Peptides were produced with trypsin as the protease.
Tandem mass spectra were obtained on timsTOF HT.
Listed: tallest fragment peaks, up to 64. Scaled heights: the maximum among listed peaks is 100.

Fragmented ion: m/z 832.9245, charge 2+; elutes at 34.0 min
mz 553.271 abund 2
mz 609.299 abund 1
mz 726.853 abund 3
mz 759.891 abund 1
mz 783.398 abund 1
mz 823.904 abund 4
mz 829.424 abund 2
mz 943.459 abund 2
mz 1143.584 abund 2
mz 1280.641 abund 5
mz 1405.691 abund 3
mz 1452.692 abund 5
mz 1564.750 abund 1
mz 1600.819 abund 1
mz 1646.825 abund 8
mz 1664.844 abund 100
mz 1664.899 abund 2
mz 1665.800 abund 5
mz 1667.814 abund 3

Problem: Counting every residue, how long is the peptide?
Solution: The peptide has 15 residues.

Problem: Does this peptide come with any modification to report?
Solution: Yes, it carries deamidation on N4.

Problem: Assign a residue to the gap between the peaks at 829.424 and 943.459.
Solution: The gap equals 114.035 and corresponds to asparagine (N), which has a residue mass of 114.043.

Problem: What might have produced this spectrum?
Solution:
* VIGN[Deamidated]HSINYLGGYTR (confidence 98%)

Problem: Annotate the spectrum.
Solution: 553.27 [y5], 609.30 [b6], 726.85 [y13^2], 783.40 [y14^2], 823.90 [parent-18^2], 829.42 [y7], 943.46 [y8], 1143.58 [y10], 1280.64 [y11], 1452.69 [y13], 1664.84 [parent]

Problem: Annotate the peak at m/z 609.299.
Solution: The ion b6 accounts for m/z 609.299: the first 6 residues (VIGNHS), charge 1+.

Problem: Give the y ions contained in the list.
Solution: y5, y7, y8, y10, y11, y13 and y14.

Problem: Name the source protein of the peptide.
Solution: RHS repeat-associated core domain-containing protein (D1632_08345, A0A3M7LCB2), residues 441 to 455; the same sequence is also encoded elsewhere (other genes: 6).